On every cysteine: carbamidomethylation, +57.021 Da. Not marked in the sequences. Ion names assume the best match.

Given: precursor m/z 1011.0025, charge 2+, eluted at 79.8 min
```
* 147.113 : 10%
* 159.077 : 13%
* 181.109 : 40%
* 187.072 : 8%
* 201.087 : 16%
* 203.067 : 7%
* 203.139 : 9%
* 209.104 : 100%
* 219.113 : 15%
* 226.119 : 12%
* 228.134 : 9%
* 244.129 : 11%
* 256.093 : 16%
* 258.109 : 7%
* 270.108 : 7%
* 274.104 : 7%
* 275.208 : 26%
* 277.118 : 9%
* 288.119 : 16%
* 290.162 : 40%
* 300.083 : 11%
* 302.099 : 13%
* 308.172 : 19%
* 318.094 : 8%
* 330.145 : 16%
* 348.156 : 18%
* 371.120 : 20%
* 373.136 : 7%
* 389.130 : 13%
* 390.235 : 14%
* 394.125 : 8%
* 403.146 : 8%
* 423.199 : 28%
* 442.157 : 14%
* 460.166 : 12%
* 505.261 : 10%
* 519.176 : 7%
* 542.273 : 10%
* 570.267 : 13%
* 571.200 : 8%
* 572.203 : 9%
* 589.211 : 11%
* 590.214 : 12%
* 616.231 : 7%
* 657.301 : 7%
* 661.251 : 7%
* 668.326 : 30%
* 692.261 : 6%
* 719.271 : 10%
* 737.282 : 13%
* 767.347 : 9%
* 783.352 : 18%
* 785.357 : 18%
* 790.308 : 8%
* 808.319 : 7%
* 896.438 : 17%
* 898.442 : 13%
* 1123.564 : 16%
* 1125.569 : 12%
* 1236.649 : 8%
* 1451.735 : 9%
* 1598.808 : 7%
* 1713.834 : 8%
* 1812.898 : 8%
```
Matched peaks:
147.11 → y1
275.21 → y2
390.24 → y3
505.26 → y4
668.33 → y5
783.35 → y6
896.44 → y7
1123.56 → y9
1236.65 → y10
1451.74 → y12
1598.81 → y13
1713.83 → y14
1812.90 → y15
209.10 → b2
308.17 → b3
423.20 → b4
570.27 → b5
657.30 → b6
785.36 → b7
898.44 → b8
1125.57 → b10
290.16 → b3-H2O
767.35 → b7-H2O
181.11 → a2
542.27 → a5
228.13 → internal IN
244.13 → internal DK
394.13 → internal DYD
Suggested sequence: HAVDFSQINILDYDDKK, firm
PTMs: none
Calculated monoisotopic mass: 2019.9902 Da
Mass error: +0.1 ppm
Explained intensity: 57%
Bonds covered: 14 of 16
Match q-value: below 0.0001
Order taken from the database: H1-A2, N9-I10

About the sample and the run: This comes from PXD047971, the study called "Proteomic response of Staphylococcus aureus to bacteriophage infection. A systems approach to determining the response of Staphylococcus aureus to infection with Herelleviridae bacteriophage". The sample was sourced from Staphylococcus aureus. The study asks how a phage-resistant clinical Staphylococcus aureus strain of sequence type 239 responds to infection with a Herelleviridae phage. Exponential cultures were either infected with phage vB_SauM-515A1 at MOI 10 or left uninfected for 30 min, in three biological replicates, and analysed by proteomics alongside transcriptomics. Protease: trypsin. The experiment used Q Exactive HF as its mass spectrometer.